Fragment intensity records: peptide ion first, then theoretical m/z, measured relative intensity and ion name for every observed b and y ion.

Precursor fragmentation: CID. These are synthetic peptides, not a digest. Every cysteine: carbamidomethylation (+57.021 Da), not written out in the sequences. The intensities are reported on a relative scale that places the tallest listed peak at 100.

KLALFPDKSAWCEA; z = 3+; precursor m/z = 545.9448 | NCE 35
157.115 ... 1 <b3(2+)>
219.098 ... 3 <y2>
242.186 ... 1 <b2>
287.192 ... 1 <b5(2+)>
313.223 ... 1 <b3>
335.718 ... 1 <b6(2+)>
379.128 ... 11 <y3>
393.231 ... 1 <b7(2+)>
426.189 ... 5 <y7(2+)>
426.307 ... 5 <b4>
457.279 ... 4 <b8(2+)>
483.703 ... 1 <y8(2+)>
500.795 ... 4 <b9(2+)>
532.229 ... 11 <y9(2+)>
536.313 ... 18 <b10(2+)>
565.208 ... 6 <y4>
573.376 ... 16 <b5>
605.763 ... 1 <y10(2+)>
629.353 ... 29 <b11(2+)>
636.245 ... 1 <y5>
662.306 ... 1 <y11(2+)>
670.429 ... 1 <b6>
697.824 ... 1 <y12(2+)>
709.368 ... 57 <b12(2+)>
723.277 ... 3 <y6>
754.366 ... 1 <y13(2+)>
773.890 ... 100 <b13(2+)>
785.456 ... 1 <b7>
851.372 ... 1 <y7>
913.551 ... 1 <b8>
966.399 ... 1 <y8>
1000.583 ... 1 <b9>
1063.451 ... 1 <y9>
1071.620 ... 1 <b10>
1210.520 ... 1 <y10>

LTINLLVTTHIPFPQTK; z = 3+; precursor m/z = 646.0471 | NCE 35
188.613 ... 1 <y3(2+)>
215.139 ... 4 <b2>
237.140 ... 1 <y4(2+)>
248.160 ... 1 <y2>
328.223 ... 1 <b3>
359.200 ... 4 <y6(2+)>
376.219 ... 1 <y3>
442.266 ... 4 <b4>
473.272 ... 4 <y4>
484.272 ... 3 <y8(2+)>
534.795 ... 4 <y9(2+)>
553.832 ... 22 <b10(2+)>
555.350 ... 8 <b5>
585.319 ... 17 <y10(2+)>
610.374 ... 11 <b11(2+)>
620.340 ... 7 <y5>
634.854 ... 20 <y11(2+)>
668.434 ... 5 <b6>
691.396 ... 25 <y12(2+)>
717.393 ... 38 <y6>
732.435 ... 6 <b13(2+)>
747.938 ... 16 <y13(2+)>
767.503 ... 8 <b7>
804.959 ... 28 <y14(2+)>
830.477 ... 5 <y7>
861.501 ... 100 <y15(2+)>
868.550 ... 2 <b8>
895.514 ... 3 <b16(2+)>
912.025 ... 13 <y16(2+)>
967.536 ... 2 <y8>
969.598 ... 1 <b9>
1068.584 ... 1 <y9>
1106.657 ... 6 <b10>
1169.631 ... 1 <y10>
1219.741 ... 1 <b11>
1268.700 ... 1 <y11>
1316.794 ... 1 <b12>
1381.784 ... 1 <y12>
1494.868 ... 1 <y13>

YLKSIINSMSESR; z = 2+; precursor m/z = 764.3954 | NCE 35
262.151 ... 10 <y2>
277.155 ... 3 <b2>
348.653 ... 1 <y6(2+)>
391.194 ... 2 <y3>
405.250 ... 6 <b3>
460.266 ... 1 <b8(2+)>
462.216 ... 1 <y8(2+)>
478.226 ... 10 <y4>
492.282 ... 15 <b4>
562.274 ... 10 <y10(2+)>
569.302 ... 2 <b10(2+)>
605.366 ... 20 <b5>
609.266 ... 12 <y5>
626.322 ... 99 <y11(2+)>
633.824 ... 1 <b11(2+)>
677.340 ... 2 <b12(2+)>
682.864 ... 10 <y12(2+)>
696.298 ... 18 <y6>
718.450 ... 23 <b6>
810.341 ... 53 <y7>
832.493 ... 5 <b7>
919.525 ... 4 <b8>
923.425 ... 84 <y8>
1036.509 ... 41 <y9>
1050.565 ... 6 <b9>
1123.541 ... 100 <y10>
1137.597 ... 3 <b10>
1251.636 ... 15 <y11>
1266.640 ... 9 <b11>
1353.672 ... 2 <b12>
1364.720 ... 2 <y12>

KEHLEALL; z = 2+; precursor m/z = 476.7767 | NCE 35
245.186 ... 7 <y2>
258.145 ... 1 <b2>
316.223 ... 2 <y3>
319.169 ... 1 <b5(2+)>
348.208 ... 1 <y6(2+)>
354.687 ... 5 <b6(2+)>
395.204 ... 3 <b3>
411.229 ... 100 <b7(2+)>
445.266 ... 5 <y4>
508.288 ... 6 <b4>
558.350 ... 2 <y5>
637.330 ... 8 <b5>
695.409 ... 2 <y6>
708.367 ... 12 <b6>
821.452 ... 18 <b7>
824.451 ... 2 <y7>

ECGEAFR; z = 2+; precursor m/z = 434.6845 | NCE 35
175.119 ... 15 <y1>
290.081 ... 7 <b2>
290.148 ... 7 <y5(2+)>
322.187 ... 63 <y2>
347.102 ... 1 <b3>
370.163 ... 2 <y6(2+)>
393.224 ... 100 <y3>
476.145 ... 1 <b4>
522.267 ... 11 <y4>
547.182 ... 1 <b5>
579.289 ... 55 <y5>
694.250 ... 1 <b6>
739.319 ... 1 <y6>

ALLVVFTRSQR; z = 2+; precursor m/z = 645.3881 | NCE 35
185.128 ... 23 <b2>
298.213 ... 100 <b3>
303.178 ... 12 <y2>
324.183 ... 3 <y5(2+)>
390.210 ... 52 <y3>
397.281 ... 72 <b4>
447.251 ... 29 <y7(2+)>
494.303 ... 16 <b9(2+)>
496.349 ... 53 <b5>
496.785 ... 53 <y8(2+)>
546.311 ... 30 <y4>
553.327 ... 66 <y9(2+)>
558.332 ... 27 <b10(2+)>
609.870 ... 39 <y10(2+)>
744.465 ... 12 <b7>
794.427 ... 44 <y6>
893.495 ... 47 <y7>
900.567 ... 48 <b8>
987.599 ... 20 <b9>
992.564 ... 16 <y8>
1105.648 ... 13 <y9>
1115.657 ... 90 <b10>

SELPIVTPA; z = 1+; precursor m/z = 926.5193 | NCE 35
288.155 ... 1 <y3>
330.166 ... 1 <b3>
387.224 ... 1 <y4>
427.219 ... 1 <b4>
500.308 ... 1 <y5>
540.303 ... 5 <b5>
597.361 ... 14 <y6>
639.371 ... 33 <b6>
710.445 ... 3 <y7>
740.419 ... 100 <b7>
837.472 ... 6 <b8>
839.487 ... 1 <y8>

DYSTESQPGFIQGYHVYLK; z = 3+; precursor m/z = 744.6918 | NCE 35
260.197 ... 1 <y2>
279.098 ... 7 <b2>
330.197 ... 1 <y5(2+)>
366.130 ... 3 <b3>
423.260 ... 1 <y3>
440.240 ... 1 <y7(2+)>
467.177 ... 1 <b4>
504.269 ... 1 <y8(2+)>
522.329 ... 1 <y4>
596.220 ... 6 <b5>
634.345 ... 1 <y10(2+)>
659.388 ... 1 <y5>
662.856 ... 1 <y11(2+)>
683.252 ... 3 <b6>
711.382 ... 38 <y12(2+)>
775.412 ... 6 <y13(2+)>
811.310 ... 3 <b7>
818.928 ... 54 <y14(2+)>
822.451 ... 1 <y6>
855.873 ... 1 <b15(2+)>
879.472 ... 2 <y7>
883.449 ... 29 <y15(2+)>
905.408 ... 1 <b16(2+)>
908.363 ... 1 <b8>
933.973 ... 40 <y16(2+)>
965.385 ... 1 <b9>
977.489 ... 100 <y17(2+)>
986.939 ... 1 <b17(2+)>
1007.531 ... 1 <y8>
1043.481 ... 1 <b18(2+)>
1112.453 ... 1 <b10>
1120.615 ... 1 <y9>
1225.537 ... 1 <b11>
1267.683 ... 1 <y10>
1324.705 ... 1 <y11>
1353.596 ... 1 <b12>
1421.758 ... 1 <y12>
1573.681 ... 1 <b14>

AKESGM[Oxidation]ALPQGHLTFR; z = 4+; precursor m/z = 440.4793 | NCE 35
165.095 ... 1 <b3(2+)>
175.119 ... 1 <y1>
200.139 ... 2 <b2>
212.121 ... 1 <y3(2+)>
225.131 ... 1 <y5(3+)>
237.121 ... 1 <b5(2+)>
244.138 ... 1 <y6(3+)>
286.824 ... 1 <y7(3+)>
310.639 ... 5 <b6(2+)>
319.175 ... 8 <y8(3+)>
322.187 ... 1 <y2>
329.182 ... 1 <b3>
337.193 ... 1 <y5(2+)>
346.158 ... 6 <b7(2+)>
356.870 ... 2 <y9(3+)>
365.703 ... 1 <y6(2+)>
380.549 ... 2 <y10(3+)>
402.700 ... 28 <b8(2+)>
408.533 ... 1 <b12(3+)>
416.214 ... 1 <b4>
423.235 ... 4 <y3>
429.561 ... 2 <y11(3+)>
429.733 ... 2 <y7(2+)>
448.568 ... 1 <y12(3+)>
451.226 ... 1 <b9(2+)>
473.235 ... 1 <b5>
478.259 ... 100 <y8(2+)>
479.910 ... 2 <b14(3+)>
515.255 ... 5 <b10(2+)>
520.593 ... 6 <y14(3+)>
534.801 ... 5 <y9(2+)>
536.319 ... 1 <y4>
543.766 ... 1 <b11(2+)>
563.291 ... 4 <y15(3+)>
570.320 ... 17 <y10(2+)>
612.296 ... 1 <b12(2+)>
620.271 ... 1 <b6>
643.837 ... 1 <y11(2+)>
672.348 ... 1 <y12(2+)>
673.378 ... 1 <y5>
691.308 ... 10 <b7>
730.399 ... 1 <y6>
780.385 ... 1 <y14(2+)>
792.896 ... 1 <b15(2+)>
804.392 ... 1 <b8>
858.458 ... 1 <y7>
901.445 ... 1 <b9>
955.511 ... 1 <y8>
1029.503 ... 1 <b10>

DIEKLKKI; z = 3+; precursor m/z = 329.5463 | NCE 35
194.650 ... 1 <y3(2+)>
229.118 ... 3 <b2>
243.632 ... 12 <b4(2+)>
251.192 ... 1 <y4(2+)>
300.174 ... 3 <b5(2+)>
364.221 ... 2 <b6(2+)>
388.292 ... 31 <y3>
428.269 ... 78 <b7(2+)>
436.302 ... 100 <y7(2+)>
486.256 ... 3 <b4>
501.376 ... 40 <y4>
599.340 ... 3 <b5>
629.471 ... 6 <y5>
727.435 ... 3 <b6>
758.513 ... 1 <y6>

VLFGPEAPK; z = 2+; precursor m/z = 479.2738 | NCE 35
147.113 ... 1 <y1>
213.160 ... 28 <b2>
244.166 ... 3 <y2>
271.153 ... 1 <y5(2+)>
315.203 ... 5 <y3>
360.228 ... 7 <b3>
373.198 ... 17 <y7(2+)>
417.250 ... 4 <b4>
429.740 ... 3 <y8(2+)>
444.245 ... 1 <y4>
514.302 ... 1 <b5>
541.298 ... 7 <y5>
598.320 ... 16 <y6>
643.345 ... 1 <b6>
714.382 ... 3 <b7>
745.388 ... 100 <y7>
811.435 ... 1 <b8>
858.472 ... 2 <y8>